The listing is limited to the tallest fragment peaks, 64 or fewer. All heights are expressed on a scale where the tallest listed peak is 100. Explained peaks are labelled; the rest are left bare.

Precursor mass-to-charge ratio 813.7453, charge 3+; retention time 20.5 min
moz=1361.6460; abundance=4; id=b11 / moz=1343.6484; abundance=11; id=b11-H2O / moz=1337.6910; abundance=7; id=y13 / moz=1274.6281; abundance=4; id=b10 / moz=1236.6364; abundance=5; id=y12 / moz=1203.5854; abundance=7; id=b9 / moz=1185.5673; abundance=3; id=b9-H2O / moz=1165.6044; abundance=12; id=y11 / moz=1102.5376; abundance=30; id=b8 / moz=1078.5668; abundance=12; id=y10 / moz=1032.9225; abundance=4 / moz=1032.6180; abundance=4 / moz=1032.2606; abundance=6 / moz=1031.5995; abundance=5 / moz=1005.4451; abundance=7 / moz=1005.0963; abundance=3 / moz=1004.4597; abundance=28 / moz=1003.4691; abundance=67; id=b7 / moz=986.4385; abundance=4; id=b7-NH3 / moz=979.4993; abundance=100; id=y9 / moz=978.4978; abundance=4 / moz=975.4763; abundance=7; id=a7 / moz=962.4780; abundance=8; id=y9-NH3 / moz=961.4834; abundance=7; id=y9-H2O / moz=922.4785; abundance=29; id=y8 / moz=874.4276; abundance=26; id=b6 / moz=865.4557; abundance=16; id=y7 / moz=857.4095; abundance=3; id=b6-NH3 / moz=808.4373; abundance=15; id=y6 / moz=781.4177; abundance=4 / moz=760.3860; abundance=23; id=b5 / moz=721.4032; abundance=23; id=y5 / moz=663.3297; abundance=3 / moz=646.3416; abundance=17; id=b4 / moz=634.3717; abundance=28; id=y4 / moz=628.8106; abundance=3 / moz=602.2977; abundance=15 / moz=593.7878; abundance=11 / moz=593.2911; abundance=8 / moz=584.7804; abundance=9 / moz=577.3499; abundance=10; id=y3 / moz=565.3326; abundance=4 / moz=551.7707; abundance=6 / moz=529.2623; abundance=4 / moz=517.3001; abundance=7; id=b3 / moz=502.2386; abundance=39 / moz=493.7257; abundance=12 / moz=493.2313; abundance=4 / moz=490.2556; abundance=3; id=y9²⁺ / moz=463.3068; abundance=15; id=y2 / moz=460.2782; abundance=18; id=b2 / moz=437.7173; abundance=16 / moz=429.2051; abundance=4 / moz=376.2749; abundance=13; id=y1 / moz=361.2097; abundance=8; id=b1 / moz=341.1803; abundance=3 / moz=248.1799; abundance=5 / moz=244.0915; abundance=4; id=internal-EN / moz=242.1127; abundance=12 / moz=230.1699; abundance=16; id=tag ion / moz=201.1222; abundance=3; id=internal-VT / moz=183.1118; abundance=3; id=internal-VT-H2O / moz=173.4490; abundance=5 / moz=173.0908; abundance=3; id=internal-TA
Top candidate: [TMT6plex]-MVGENNEVTASVGGGSSGNSK[TMT6plex]
ID confidence: very high
Precursor error: +1.1 ppm
Bond coverage: 20 of 20
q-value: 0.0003
Measured neutral mass: 2438.214 Da

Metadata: Sample species: Arabidopsis thaliana. Experimental condition: material: seedling. The peptides result from digestion with trypsin. Run on Q Exactive, fragmented with HCD.